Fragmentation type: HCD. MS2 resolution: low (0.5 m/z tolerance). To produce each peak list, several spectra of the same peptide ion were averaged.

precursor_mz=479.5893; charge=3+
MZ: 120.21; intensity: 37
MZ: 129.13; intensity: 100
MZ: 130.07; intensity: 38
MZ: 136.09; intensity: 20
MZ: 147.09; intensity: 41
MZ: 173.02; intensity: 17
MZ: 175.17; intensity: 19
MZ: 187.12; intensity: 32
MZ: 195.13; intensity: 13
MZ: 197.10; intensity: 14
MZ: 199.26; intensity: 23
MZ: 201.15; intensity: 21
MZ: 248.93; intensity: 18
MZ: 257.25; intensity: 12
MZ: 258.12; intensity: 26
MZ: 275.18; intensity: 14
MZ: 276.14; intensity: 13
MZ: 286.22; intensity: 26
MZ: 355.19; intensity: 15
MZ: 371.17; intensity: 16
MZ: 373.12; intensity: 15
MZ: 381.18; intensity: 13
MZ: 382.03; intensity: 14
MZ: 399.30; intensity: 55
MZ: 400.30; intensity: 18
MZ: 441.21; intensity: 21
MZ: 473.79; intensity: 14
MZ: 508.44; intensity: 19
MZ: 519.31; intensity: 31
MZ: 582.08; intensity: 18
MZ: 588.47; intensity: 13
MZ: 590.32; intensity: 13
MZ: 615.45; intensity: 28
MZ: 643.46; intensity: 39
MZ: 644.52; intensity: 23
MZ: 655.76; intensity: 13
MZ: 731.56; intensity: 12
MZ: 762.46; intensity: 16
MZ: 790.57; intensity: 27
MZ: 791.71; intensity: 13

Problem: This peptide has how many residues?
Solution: The peptide is 11 residues long.

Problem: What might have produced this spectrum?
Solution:
1. ERLPFFKDEQK (confidence 95%)

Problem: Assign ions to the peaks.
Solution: {"Imm-F": 120.21, "y1-H2O": 129.13, "y1": 147.09, "b4 2+": 248.93, "y2-H2O": 257.25, "a2 or y2-NH3": 258.12, "y2": 275.18, "b2": 286.22, "b3": 399.30, "b3 13C": 400.30, "prec-H2O 3+": 473.79, "b8-H2O 2+": 508.44, "y4": 519.31, "b9 2+": 582.08, "b5": 643.46, "b6": 790.57, "b6 13C": 791.71}

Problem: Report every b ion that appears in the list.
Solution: b2, b3, b4, b5, b6 and b9.